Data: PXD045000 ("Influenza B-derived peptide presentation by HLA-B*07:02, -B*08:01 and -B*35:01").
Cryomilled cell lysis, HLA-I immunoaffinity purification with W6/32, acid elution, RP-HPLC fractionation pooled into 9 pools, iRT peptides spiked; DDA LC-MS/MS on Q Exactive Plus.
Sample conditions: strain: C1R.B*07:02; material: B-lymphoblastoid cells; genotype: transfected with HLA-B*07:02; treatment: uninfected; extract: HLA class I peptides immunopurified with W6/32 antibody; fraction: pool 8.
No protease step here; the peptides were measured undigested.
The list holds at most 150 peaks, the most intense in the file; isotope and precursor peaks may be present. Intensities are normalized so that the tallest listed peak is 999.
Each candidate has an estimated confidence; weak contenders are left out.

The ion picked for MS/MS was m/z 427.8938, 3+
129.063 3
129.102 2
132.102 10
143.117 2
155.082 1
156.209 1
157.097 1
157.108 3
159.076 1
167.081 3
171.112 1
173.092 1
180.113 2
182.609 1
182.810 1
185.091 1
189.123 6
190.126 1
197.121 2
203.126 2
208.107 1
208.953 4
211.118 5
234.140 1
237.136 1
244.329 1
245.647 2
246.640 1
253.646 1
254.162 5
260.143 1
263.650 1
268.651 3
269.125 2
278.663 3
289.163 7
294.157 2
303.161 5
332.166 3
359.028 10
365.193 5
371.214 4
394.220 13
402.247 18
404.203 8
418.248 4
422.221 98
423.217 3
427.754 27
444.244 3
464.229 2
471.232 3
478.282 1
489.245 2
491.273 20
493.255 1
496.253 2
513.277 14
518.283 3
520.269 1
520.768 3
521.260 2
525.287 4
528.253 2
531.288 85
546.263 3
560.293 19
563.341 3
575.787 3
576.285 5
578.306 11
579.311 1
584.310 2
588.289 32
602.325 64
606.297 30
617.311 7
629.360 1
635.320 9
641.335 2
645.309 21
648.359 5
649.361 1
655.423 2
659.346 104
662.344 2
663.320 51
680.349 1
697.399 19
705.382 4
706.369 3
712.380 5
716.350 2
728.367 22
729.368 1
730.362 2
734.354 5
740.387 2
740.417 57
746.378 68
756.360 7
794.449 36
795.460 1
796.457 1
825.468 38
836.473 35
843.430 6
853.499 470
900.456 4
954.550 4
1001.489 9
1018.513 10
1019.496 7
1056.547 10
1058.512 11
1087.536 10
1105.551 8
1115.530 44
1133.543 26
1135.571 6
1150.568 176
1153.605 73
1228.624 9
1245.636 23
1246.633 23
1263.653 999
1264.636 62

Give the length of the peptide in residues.
It contains 13 residues.

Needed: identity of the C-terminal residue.
L/I (leucine or isoleucine).

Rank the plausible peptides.
1. QPRGPSGAERGGL, 0.99

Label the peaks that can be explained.
b12 (1150.57); y7 (659.35); y9^2 (422.22); y5 (531.29); y12 (1153.61); y8 (746.38); y6 (602.33); b7-NH3 (663.32); b6-NH3 (606.30); b12-NH3 (1133.54); y8-H2O (728.37); y4 (402.25); y5-H2O (513.28); b10-H2O (1018.51); y11 (1056.55); y1 (132.10); b10-NH3 (1019.50); y2 (189.12); y9 (843.43); b4-H2O^2 (211.12); b3-NH3 (365.19); b8-NH3 (734.35); b6-H2O^2 (303.16); y10 (900.46); b5^2 (268.65); b5-H2O (518.28); b7-NH3^2 (332.17); b12^2 (575.79); y6-H2O (584.31); y7-H2O (641.34); b7 (680.35); y11-NH3^2 (520.27); b3-H2O^2 (182.61); b2-H2O (208.11); y2-H2O (171.11); y8-H2O isotope (729.37); y2 isotope (190.13)

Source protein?
Deoxynucleotidyltransferase terminal-interacting protein 1 (DNTTIP1, Q9H147), residues 9 to 21.

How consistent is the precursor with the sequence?
Since the calculated m/z is 427.8935, the error works out to +0.8 ppm.

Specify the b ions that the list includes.
b5, b7 and b12.

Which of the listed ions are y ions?
y1, y2, y4, y5, y6, y7, y8, y9, y10, y11 and y12.